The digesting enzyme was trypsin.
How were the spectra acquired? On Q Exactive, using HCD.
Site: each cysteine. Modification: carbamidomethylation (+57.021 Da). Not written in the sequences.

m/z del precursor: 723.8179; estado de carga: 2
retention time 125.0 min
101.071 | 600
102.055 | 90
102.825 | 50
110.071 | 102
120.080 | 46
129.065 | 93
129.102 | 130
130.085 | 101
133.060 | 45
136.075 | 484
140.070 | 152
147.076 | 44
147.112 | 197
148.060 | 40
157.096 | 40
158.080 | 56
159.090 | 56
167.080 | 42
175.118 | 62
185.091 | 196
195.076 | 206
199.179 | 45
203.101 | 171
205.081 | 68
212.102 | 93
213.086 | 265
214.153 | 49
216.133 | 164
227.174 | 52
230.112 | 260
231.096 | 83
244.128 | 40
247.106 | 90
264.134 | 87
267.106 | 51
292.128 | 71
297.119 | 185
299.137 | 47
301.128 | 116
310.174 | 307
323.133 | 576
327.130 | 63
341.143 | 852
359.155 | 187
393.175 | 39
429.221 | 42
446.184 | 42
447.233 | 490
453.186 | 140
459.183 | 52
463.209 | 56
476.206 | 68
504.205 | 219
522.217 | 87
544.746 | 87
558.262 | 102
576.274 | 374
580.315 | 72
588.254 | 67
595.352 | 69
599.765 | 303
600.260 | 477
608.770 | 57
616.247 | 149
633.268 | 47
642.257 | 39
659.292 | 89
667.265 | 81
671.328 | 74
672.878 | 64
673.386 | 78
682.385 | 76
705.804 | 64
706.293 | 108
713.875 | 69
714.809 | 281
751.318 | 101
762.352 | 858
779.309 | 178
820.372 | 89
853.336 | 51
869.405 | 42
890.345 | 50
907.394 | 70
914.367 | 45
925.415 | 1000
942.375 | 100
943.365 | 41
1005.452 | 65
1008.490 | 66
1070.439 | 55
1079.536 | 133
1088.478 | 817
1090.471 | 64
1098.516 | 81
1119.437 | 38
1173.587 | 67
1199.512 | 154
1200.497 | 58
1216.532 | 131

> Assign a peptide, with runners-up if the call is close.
{"ETQYYWEHYK": "99%"}

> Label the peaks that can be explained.
101.071 immonium Q, 102.055 a1, 110.071 immonium H, 129.102 y1-H2O, 130.085 y1-NH3, 136.075 immonium Y, 147.112 y1, 159.090 immonium W, 203.101 a2, 212.102 TQ-H2O internal, 213.086 b2-H2O, 230.112 TQ internal, 231.096 b2, 264.134 QY-CO internal, 267.106 EH internal, 292.128 QY internal, 299.137 YY-CO internal, 301.128 HY internal, 310.174 y2, 327.130 YY internal, 341.143 b3-H2O, 359.155 b3, 393.175 TQY internal, 429.221 y3-H2O, 447.233 y3, 453.186 WEH internal, 463.209 y6++, 504.205 b4-H2O, 522.217 b4, 544.746 y7++, 558.262 y4-H2O, 576.274 y4, 599.765 y8-H2O++, 600.260 y8-NH3++, 608.770 y8++, 616.247 YWEH internal, 659.292 y9++, 667.265 b5-H2O, 714.809 p-H2O++, 762.352 y5, 925.415 y6, 1088.478 y7, 1119.437 b8-H2O, 1199.512 y8-NH3, 1216.532 y8

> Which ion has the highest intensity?
At m/z 925.415: y6, corresponding to the last 6 residues (YWEHYK), charge 1+.